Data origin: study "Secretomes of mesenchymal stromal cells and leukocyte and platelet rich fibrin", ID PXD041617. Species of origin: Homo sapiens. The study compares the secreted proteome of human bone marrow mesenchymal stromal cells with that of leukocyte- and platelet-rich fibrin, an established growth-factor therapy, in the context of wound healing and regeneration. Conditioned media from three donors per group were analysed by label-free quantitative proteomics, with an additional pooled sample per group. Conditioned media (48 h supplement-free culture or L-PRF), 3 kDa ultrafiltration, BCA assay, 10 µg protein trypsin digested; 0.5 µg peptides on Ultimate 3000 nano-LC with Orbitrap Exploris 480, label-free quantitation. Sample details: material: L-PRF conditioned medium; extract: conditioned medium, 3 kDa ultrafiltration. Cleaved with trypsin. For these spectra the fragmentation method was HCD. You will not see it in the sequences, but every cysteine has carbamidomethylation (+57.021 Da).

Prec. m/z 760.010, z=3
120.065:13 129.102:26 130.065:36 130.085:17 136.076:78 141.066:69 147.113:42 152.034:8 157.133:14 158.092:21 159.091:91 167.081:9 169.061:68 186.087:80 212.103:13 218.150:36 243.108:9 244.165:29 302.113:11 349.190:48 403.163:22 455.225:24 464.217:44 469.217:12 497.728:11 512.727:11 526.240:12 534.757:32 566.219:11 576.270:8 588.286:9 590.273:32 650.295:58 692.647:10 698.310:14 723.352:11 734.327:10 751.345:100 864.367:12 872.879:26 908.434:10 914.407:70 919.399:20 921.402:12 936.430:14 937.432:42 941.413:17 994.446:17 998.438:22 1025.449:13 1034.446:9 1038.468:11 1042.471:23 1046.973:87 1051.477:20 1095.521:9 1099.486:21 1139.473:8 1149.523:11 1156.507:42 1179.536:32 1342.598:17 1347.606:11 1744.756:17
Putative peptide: ANPNGRYYWGGQYTWDMAK
ID confidence: secure
Other contenders: none in contention
Modifications: none
Molecular formula: C104H140N28O29S
Intensity explained: 70%
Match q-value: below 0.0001
Protein's organism: Homo sapiens
Termini: one end was not made by the enzyme
Peak labels:
y1	147.113
y2	218.150
y3	349.190
y4	464.217
y5	650.295
y6	751.345
y7	914.407
y8	1042.471
y9	1099.486
y10	1156.507
y11	1342.598
y15++	941.413
y16++	998.438
y17++	1046.973
b2	186.087
b8	936.430
b10	1179.536
b10++	590.273
y1-H2O	129.102
y1-NH3	130.085
y8-NH3	1025.449
y8-H2O++	512.727
y10-NH3	1139.473
y17-NH3++	1038.468
b2-NH3	169.061
b8-NH3	919.399
a2	158.092
a8	908.434
int. NP	212.103
int. GGQ	243.108
int. WD	302.113
int. TWD	403.163
int. PNGRY	588.286
immonium Y	136.076
immonium W	159.091